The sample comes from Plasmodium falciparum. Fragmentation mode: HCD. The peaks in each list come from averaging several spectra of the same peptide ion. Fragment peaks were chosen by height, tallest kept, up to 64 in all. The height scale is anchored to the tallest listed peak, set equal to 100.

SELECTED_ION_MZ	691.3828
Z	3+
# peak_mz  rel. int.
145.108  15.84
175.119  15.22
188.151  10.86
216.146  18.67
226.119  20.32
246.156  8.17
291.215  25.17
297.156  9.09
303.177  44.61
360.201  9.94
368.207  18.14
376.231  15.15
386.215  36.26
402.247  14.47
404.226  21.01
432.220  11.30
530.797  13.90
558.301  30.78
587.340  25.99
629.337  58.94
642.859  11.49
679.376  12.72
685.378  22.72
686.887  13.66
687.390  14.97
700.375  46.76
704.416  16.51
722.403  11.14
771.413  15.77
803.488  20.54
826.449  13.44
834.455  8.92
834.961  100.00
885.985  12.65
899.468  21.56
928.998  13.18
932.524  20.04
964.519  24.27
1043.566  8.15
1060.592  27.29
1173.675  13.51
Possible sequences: {"[iTRAQ4plex]-ASTPGAAAQIQEVK[iTRAQ4plex]EQR": "99%"}
PTMs: an iTRAQ 4-plex tag on the N-terminus and an iTRAQ 4-plex tag on K14
Calculated mass: 2071.1266 Da
Explained intensity: 86%
Bonds covered: 14 of 16
Assigned peaks:
y14++: 834.961
b6: 629.337
b7: 700.375
b2: 303.177
b3-H2O: 386.215
b5: 558.301
y7: 1060.592
y8++: 587.340
parent-H2O+++: 685.378
b9: 899.468
b3: 404.226
y5: 803.488
internal PGA: 226.119
y6: 932.524
b1: 216.146
y4: 704.416
whole tag: 145.108
b8: 771.413
y1: 175.119
a3: 376.231
y4-NH3: 687.390
y5++: 402.247
y7++: 530.797
y10++: 686.887
y8: 1173.675
y14-NH3++: 826.449
y16++: 928.998
y9-NH3++: 642.859
y3: 432.220
y11++: 722.403
a1: 188.151
internal PGAA: 297.156
y7-NH3: 1043.566